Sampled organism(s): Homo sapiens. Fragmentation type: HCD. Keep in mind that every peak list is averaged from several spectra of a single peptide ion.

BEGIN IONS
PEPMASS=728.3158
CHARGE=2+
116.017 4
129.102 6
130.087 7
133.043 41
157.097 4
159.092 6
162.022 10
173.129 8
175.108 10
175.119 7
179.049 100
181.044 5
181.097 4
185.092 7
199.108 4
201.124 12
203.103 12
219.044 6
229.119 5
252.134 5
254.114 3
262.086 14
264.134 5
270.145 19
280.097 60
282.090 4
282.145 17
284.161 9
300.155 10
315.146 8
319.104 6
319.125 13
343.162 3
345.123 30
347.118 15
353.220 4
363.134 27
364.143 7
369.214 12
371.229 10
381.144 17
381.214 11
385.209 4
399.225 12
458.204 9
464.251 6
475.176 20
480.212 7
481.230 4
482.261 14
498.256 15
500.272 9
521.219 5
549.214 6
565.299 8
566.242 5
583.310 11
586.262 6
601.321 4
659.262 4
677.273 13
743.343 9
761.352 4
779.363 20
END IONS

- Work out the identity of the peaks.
  - immonium C(cam), 133.043
- immonium W, 159.092
- int TV-CO, 173.129
- a2, 175.108
- y1, 179.049
- int PT-H2O, 181.097
- b2-H2O, 185.092
- int PT, 199.108
- int TV, 201.124
- b2, 203.103
- y2-H2O, 262.086
- y2, 280.097
- int PTT-H2O, 282.145
- int PTT, 300.155
- int WQ, 315.146
- int C[Carbamidomethyl]W-CO, 319.125
- b3-H2O, 345.123
- int C[Carbamidomethyl]W, 347.118
- b3, 363.134
- b3 M+1, 364.143
- y3, 381.144
- int PTTV, 399.225
- int C[Carbamidomethyl]WQ, 475.176
- y4, 480.212
- int PTTVT, 500.272
- a4, 521.219
- b4, 549.214
- int PTTVTT, 601.321
- b5-H2O, 659.262
- b5, 677.273
- y7-H2O, 761.352
- y7, 779.363

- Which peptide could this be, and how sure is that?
  * TTC[Carbamidomethyl]WQPTTVTTC[Carbamidomethyl] [0.99]

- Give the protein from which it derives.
  Keratin-associated protein 9-3 (KRTAP9-3, Q9BYQ3), residues 16 to 27.

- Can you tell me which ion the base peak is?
  m/z 179.049 corresponds to y1, i.e. the last residue (C), charge 1+.

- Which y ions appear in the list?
  y1, y2, y3, y4 and y7.

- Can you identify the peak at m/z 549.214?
  For m/z 549.214, the assignment is b4: the first 4 residues (TTCW), charge 1+.